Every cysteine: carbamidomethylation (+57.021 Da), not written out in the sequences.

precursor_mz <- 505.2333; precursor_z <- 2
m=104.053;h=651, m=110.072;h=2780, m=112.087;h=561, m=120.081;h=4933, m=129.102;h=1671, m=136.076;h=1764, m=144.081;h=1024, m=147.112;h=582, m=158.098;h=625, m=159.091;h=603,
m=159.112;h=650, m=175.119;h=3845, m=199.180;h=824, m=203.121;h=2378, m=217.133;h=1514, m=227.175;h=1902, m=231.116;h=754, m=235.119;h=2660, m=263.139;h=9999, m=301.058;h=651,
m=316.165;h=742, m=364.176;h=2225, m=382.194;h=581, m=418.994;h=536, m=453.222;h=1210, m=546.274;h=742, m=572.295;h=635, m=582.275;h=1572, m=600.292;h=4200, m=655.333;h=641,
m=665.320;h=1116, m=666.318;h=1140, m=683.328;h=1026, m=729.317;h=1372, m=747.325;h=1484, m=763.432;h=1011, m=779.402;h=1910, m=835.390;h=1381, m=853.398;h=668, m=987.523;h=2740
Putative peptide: HPFAFM[Oxidation]PF, 99%
Modified residues: oxidation on M6
Chemical formula: C51H64N10O10S
Monoisotopic mass: 1008.4528 Da
Precursor error: -0.7 ppm
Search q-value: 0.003
Protein's organism: Mus musculus
Measured neutral mass: 1008.452 Da
Explained peaks: 263.139 y2 | 120.081 immonium F | 600.292 b5 | 110.072 immonium H | 235.119 b2 | 364.176 b3-18 | 582.275 b5-18 | 747.325 b6 | 729.317 b6-18 | 453.222 b4 | 683.328 b6-64 | 316.165 PFA internal | 104.053 immonium M | 572.295 a5

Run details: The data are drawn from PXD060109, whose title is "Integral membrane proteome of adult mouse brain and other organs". The sample derives from Mus musculus. Conditions of this sample: genotype: wild type; material: intestine; extract: integral membrane fraction (carbonate-extracted); time: adult. Digestion of the proteins employed trypsin.